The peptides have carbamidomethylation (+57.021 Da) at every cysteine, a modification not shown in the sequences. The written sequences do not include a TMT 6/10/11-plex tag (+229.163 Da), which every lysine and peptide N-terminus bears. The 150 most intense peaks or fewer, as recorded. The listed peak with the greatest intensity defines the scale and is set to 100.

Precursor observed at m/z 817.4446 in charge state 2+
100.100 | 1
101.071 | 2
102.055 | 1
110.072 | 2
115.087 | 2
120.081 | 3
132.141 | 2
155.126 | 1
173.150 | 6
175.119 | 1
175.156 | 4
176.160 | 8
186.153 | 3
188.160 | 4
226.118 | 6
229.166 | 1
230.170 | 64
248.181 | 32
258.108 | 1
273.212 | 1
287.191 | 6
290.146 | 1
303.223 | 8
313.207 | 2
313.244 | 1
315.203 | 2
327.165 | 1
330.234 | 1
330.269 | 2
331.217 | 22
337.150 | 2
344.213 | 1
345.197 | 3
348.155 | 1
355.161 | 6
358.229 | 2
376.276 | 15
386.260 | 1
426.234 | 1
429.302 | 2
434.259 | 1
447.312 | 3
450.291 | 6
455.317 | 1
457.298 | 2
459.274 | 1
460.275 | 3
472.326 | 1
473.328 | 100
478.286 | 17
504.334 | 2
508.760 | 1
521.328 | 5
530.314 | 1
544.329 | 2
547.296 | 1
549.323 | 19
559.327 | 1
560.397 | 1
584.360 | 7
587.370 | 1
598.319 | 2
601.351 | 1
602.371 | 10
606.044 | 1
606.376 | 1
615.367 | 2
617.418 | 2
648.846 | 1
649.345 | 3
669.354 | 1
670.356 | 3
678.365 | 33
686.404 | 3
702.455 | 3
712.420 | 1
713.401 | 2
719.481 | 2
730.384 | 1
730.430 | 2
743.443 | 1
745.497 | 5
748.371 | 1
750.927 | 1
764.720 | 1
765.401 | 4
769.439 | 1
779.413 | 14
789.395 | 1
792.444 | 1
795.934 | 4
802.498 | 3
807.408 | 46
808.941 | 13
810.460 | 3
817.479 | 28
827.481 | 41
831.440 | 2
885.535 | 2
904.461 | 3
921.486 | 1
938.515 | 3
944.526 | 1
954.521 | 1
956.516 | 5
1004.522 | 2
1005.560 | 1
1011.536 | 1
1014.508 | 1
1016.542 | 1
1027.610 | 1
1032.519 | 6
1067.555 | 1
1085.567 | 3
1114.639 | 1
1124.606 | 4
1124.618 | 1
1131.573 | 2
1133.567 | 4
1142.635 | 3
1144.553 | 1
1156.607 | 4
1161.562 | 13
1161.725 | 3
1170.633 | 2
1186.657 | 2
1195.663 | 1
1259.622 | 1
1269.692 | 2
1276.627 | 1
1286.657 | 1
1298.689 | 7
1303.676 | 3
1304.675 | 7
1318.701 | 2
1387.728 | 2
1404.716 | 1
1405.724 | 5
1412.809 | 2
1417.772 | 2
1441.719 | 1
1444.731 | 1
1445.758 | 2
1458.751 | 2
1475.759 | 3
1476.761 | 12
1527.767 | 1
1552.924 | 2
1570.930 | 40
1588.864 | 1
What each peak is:
y1	376.276
y2	473.328
y3	602.371
y4	730.430
y5	827.481
y6	956.516
y7	1085.567
y8	1156.607
y9	1303.676
b1	331.217
b2	478.286
b3	549.323
b4	678.365
b5	807.408
b6	904.461
b7	1032.519
b8	1161.562
y2-H2O	455.317
y3-H2O	584.360
y4-H2O	712.420
y4-NH3	713.401
y5-NH3	810.460
y6-H2O	938.515
y7-H2O	1067.555
y9-NH3	1286.657
b2-H2O	460.275
b5-H2O	789.395
b7-H2O	1014.508
a1	303.223
a2	450.291
a3	521.328
a5	779.413
a7	1004.522
a8	1133.567
int. PQ	226.118
int. QE	258.108
int. EPQ-H2O	337.150
int. FAE	348.155
int. EPQ	355.161
Imm-Q	101.071
Imm-E	102.055
Imm-F	120.081
tag ion	230.170
Ranking:
#1 TFAEEPQEPK | secure
PTMs: only the fixed ones; Matched intensity: 60%; Protein: Type VII secretion system accessory factor EsaA (esaA, Q99WU3); Protein's organism: Staphylococcus aureus; Measured neutral mass: 1632.875 Da

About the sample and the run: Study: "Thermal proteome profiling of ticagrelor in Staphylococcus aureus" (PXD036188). Source organism: Staphylococcus aureus. The sample: tmt mix: ticagrelor doses and temperatures (2D thermal proteome profiling). enzyme=trypsin. Data acquired on Q Exactive.